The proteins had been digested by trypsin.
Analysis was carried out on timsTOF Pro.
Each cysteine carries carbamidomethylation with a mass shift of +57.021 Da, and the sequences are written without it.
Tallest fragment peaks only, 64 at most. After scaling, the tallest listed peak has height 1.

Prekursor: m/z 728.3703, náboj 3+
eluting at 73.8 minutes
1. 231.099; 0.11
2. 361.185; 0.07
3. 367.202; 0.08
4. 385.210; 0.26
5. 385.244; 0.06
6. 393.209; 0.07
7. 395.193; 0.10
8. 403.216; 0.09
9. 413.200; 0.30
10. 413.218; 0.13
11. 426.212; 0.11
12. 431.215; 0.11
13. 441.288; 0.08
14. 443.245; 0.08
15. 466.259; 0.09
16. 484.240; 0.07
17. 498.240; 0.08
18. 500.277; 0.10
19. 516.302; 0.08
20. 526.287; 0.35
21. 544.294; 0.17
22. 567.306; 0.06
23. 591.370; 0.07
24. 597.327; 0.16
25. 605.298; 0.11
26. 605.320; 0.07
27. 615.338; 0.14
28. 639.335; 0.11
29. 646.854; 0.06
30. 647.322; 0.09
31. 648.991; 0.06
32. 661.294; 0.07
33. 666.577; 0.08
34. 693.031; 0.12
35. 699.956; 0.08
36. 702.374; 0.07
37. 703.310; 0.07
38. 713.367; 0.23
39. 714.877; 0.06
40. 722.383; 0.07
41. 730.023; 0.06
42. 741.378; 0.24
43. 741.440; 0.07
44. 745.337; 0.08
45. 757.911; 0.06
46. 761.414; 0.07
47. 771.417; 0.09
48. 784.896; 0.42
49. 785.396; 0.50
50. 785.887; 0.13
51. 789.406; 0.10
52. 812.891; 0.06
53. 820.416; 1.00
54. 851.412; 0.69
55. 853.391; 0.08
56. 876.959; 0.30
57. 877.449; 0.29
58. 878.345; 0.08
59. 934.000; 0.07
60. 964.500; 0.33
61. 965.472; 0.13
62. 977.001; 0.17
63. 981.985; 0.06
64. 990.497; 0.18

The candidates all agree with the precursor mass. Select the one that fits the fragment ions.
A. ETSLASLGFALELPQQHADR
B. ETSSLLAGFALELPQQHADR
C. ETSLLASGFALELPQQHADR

Answer: C

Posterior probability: 0.99
Fragment ions:
- 361.185: y(3)
- 498.240: y(4)
- 851.412: y(7)
- 426.212: y(7)++
- 964.500: y(8)
- 639.335: y(11)++
- 741.378: y(13)++
- 784.896: y(14)++
- 820.416: y(15)++
- 876.959: y(16)++
- 977.001: y(18)++
- 231.099: b(2)
- 431.215: b(4)
- 544.294: b(5)
- 615.338: b(6)
- 702.374: b(7)
- 413.200: b(4)-H2O
- 526.287: b(5)-H2O
- 597.327: b(6)-H2O
- 516.302: a(5)
- 722.383: prec-H2O+++
- 385.244: internal SLLA
- 785.396: y(14)++ 13C